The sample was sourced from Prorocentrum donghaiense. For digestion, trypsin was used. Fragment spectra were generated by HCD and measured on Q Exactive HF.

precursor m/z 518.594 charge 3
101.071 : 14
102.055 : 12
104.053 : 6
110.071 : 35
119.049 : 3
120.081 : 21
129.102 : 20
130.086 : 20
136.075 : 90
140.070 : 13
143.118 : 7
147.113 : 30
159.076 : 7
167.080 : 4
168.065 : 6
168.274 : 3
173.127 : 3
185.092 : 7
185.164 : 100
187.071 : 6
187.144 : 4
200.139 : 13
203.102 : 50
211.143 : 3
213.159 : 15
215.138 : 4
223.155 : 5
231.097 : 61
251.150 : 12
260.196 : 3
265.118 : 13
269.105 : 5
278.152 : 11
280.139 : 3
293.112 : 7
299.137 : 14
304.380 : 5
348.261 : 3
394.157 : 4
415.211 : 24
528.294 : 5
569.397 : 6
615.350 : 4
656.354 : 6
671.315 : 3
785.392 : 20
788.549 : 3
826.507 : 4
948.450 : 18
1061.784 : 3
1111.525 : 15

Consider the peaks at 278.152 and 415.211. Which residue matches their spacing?
Measured gap 137.059 versus residue mass 137.059: a match to histidine (H).

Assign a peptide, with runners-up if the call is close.
VITEYYEQIHMK (confident, 99%)

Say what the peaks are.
{"immonium Q": 101.071, "immonium E": 102.055, "immonium M": 104.053, "immonium H": 110.071, "y1-H2O": 129.102, "y1-NH3": 130.086, "immonium Y": 136.075, "y1": 147.113, "a2": 185.164, "internal IT-CO": 187.144, "internal TE-CO": 203.102, "b2": 213.159, "internal IT": 215.138, "internal IH-CO": 223.155, "internal TE": 231.097, "internal IH": 251.150, "internal EY-CO": 265.118, "internal HM": 269.105, "y2": 278.152, "internal EY": 293.112, "internal TEY": 394.157, "y3": 415.211, "y4": 528.294, "y5": 656.354, "y10++": 671.315, "y6": 785.392, "y7": 948.450, "y8": 1111.525}

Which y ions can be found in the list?
y1, y2, y3, y4, y5, y6, y7, y8 and y10.

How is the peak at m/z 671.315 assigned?
At m/z 671.315: y10++, corresponding to the last 10 residues (TEYYEQIHMK), charge 2+.